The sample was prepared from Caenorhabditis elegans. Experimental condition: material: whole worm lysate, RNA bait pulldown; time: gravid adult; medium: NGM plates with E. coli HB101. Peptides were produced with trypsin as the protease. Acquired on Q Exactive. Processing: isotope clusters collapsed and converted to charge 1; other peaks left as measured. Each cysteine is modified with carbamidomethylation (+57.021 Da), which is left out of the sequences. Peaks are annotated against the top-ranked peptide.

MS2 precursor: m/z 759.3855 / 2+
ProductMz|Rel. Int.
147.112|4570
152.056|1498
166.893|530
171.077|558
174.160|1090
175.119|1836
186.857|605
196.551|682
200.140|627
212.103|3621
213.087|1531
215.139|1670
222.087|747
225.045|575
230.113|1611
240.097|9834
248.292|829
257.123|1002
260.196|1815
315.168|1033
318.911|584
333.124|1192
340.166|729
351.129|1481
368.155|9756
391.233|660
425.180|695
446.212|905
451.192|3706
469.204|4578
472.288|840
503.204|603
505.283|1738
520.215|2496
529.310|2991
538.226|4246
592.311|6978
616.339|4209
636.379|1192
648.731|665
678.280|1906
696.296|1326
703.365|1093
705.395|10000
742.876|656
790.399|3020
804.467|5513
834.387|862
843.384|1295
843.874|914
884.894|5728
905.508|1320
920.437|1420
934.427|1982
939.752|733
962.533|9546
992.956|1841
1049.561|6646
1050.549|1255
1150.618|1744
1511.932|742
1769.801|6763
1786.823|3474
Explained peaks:
147.112 → y_1
212.103 → a_2
222.087 → b_2-H2O
230.113 → int(QT)
240.097 → b_2
257.123 → int(QQ)
260.196 → y_2
315.168 → int(LSN)
333.124 → int(SNM)
340.166 → a_3
351.129 → b_3-NH3
368.155 → b_3
391.233 → y_3
451.192 → b_4-H2O
469.204 → b_4
505.283 → y_4
538.226 → b_5-H2O
592.311 → y_5
696.296 → b_7-H2O
705.395 → y_6
804.467 → y_7
905.508 → y_8
962.533 → y_9
1049.561 → y_10
1150.618 → y_11
Peptide call: [Gln->pyro-Glu]-QQQTSGTVLSNMIK
Conf.: very strong
Modifications: cyclisation to pyroglutamate on the N-terminus; Chemical formula: C63H108N18O23S; Calculated monoisotopic mass: 1516.7555 Da; Mass error: +0.6 ppm; Explained intensity: 61%; Cleavages seen: 12 of 13; Protein: Ribosome biogenesis protein NSA2 homolog (CELE_W09C5.1, G5EFH0); Species: Caenorhabditis elegans; Neutral mass: 1516.756 Da; Order taken from the database: Q1-Q2